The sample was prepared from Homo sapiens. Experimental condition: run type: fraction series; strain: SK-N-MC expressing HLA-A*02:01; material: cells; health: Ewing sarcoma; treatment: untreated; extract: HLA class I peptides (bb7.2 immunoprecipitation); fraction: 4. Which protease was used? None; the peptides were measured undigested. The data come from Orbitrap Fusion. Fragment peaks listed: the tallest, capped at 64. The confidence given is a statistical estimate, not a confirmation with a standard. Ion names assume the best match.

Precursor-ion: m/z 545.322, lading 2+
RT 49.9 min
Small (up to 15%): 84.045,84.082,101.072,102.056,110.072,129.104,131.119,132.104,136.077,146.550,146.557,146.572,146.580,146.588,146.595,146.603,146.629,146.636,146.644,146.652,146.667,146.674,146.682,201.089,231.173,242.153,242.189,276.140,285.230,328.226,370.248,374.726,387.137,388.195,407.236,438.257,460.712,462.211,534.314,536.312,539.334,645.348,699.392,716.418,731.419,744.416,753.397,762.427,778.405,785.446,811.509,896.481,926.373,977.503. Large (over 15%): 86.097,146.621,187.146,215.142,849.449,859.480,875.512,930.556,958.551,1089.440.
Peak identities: 132.104 y1+; 231.173 y2+; 762.427 y6+; 875.512 y7+; 438.257 y7++; 215.142 b2+; 328.226 b3+; 731.419 b6+; 859.480 b7+; 958.551 b8+; 811.509 y7-CH4SO+; 187.146 a2+; 930.556 a8+; 370.248 int LKQ; 84.045 imm(Q-NH3); 84.082 imm(K-NH3); 86.097 imm(L/I); 101.072 imm(Q)
Likeliest peptide: TILKQM(+15.99)QVL
Match confidence: 0.99
PTMs: oxidation on M6 | Chemical formula: C48H88N12O14S | Monoisotopic mass: 1088.6264 Da | Explained intensity: 45% | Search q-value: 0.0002 | Protein match: T-complex protein 1 subunit delta (CCT4, P50991) | Location: 76-84 | Residues whose order the peaks leave open: T1-I2, K4-M6